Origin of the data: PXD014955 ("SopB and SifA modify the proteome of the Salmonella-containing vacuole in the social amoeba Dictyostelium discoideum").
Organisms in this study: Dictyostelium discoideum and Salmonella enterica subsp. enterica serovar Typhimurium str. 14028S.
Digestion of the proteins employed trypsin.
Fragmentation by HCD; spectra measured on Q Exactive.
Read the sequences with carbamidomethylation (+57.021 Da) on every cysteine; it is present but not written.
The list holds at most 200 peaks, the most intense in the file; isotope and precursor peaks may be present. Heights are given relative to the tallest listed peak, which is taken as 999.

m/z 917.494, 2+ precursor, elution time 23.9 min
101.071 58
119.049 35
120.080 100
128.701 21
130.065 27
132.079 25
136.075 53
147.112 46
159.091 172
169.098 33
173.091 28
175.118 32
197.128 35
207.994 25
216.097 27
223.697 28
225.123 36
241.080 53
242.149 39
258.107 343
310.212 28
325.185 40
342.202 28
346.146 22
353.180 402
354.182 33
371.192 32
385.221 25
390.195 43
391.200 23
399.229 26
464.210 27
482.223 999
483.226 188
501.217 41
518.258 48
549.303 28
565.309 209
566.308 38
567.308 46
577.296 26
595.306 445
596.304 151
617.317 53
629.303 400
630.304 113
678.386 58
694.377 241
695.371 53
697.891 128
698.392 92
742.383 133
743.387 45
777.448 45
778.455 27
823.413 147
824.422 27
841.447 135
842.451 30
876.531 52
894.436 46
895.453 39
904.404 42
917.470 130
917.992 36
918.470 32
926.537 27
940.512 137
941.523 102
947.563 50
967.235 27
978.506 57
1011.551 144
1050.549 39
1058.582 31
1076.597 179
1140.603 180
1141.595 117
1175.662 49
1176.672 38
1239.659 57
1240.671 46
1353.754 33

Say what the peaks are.
147.112 -> y1 +K, 385.221 -> y3 +TH, 629.303 -> y5 +PM[Oxidation], 742.383 -> y6 +L, 841.447 -> y7 +V, 940.512 -> y8 +V, 1011.551 -> y9 +A, 1140.603 -> y10 +E, 1239.659 -> y11 +V, 225.123 -> b2 +[Gln->pyro-Glu]-QI, 353.180 -> b3 +Q, 482.223 -> b4 +E, 595.306 -> b5 +L, 694.377 -> b6 +V, 823.413 -> b7 +E, 894.436 -> b8 +A, 565.309 -> y5-64, 678.386 -> y6-64, 876.531 -> y8-64, 947.563 -> y9-64, 1076.597 -> y10-64, 464.210 -> b4-18, 577.296 -> b5-18, 197.128 -> a2, 325.185 -> a3, 567.308 -> a5, 242.149 -> internal IQ, 258.107 -> internal QE, 310.212 -> internal VLP, 342.202 -> internal ELV, 371.192 -> internal IQE, 101.071 -> imm. Q, 354.182 -> b3 isotope, 483.226 -> b4 isotope, 566.308 -> y5-64 isotope, 596.304 -> b5 isotope, 630.304 -> y5 isotope, 743.387 -> y6 isotope, 824.422 -> b7 isotope, 842.451 -> y7 isotope, 941.523 -> y8 isotope, 1240.671 -> y11 isotope

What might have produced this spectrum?
#1 [Gln->pyro-Glu]-QIQELVEAVVLPM[Oxidation]THK 0.99

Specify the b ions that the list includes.
b2, b3, b4, b5, b6, b7 and b8.

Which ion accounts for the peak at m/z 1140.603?
You are looking at y10 at m/z 1140.603, which corresponds to the last 10 residues (EAVVLPMTHK), charge 1+.

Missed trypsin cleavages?
None.

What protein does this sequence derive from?
26S proteasome regulatory subunit 6A homolog (psmC3, Q54PN7, Dictyostelium discoideum), residues 176 to 191.